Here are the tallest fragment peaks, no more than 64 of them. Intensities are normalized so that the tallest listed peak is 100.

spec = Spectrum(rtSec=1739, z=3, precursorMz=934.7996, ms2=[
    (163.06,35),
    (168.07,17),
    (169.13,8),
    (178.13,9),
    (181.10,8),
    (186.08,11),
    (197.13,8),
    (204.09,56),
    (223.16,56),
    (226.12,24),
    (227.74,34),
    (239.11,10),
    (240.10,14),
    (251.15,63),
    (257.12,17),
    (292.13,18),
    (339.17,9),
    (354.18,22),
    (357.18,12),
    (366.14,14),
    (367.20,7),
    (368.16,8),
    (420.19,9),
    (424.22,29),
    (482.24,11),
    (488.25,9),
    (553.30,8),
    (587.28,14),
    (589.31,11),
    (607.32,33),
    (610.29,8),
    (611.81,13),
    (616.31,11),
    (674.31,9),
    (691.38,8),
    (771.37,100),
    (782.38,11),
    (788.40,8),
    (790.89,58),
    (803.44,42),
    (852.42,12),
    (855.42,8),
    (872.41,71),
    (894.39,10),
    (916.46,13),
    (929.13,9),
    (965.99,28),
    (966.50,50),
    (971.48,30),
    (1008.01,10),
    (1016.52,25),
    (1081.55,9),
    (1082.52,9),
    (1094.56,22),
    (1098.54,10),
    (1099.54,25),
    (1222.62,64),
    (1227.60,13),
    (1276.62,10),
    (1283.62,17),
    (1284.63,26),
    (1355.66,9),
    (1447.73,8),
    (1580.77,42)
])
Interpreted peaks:
mz,ion
367.20,y(3)
424.22,y(4)
587.28,y(5)
674.31,y(6)
771.37,y(7)
872.41,y(8)
971.48,y(9)
1099.54,y(10)
1227.60,y(11)
1355.66,y(12)
1580.77,y(14)
790.89,y(14)^2
1098.54,y(19)^2
1276.62,y(23)^2
251.15,b(2)
607.32,b(6)
803.44,b(8)
966.50,b(9)
1094.56,b(10)
1222.62,b(11)
611.81,b(11)^2
1447.73,b(13)
788.40,b(14)^2
852.42,b(15)^2
916.46,b(16)^2
965.99,b(17)^2
1016.52,b(18)^2
1082.52,y(10)-NH3
782.38,y(14)-NH3^2
589.31,b(6)-H2O
1008.01,b(18)-NH3^2
223.16,a(2)
929.13,p-NH3^3
169.13,int. PV-CO
197.13,int. PV
226.12,int. QP
257.12,int. QQ
292.13,int. YQ
354.18,int. QQP
357.18,int. PTSA
420.19,int. YQQ
482.24,int. QQPQ
488.25,int. PVYQ
553.30,int. PTSAPV
610.29,int. PQQQQ
616.31,int. PVYQQ
Matches:
1. HIPTSAPVYQQPQQQQVTPSYGGYK: high, 99%
PTMs: none; Chemical formula: C126H188N34O39; Error: -0.1 ppm; Intensity explained: 78%; Bonds covered: 16 of 24; Measured neutral mass: 2801.377 Da; Termini: one end was not made by the enzyme

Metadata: Proteins were subjected to digestion with trypsin. Fragmentation used: HCD.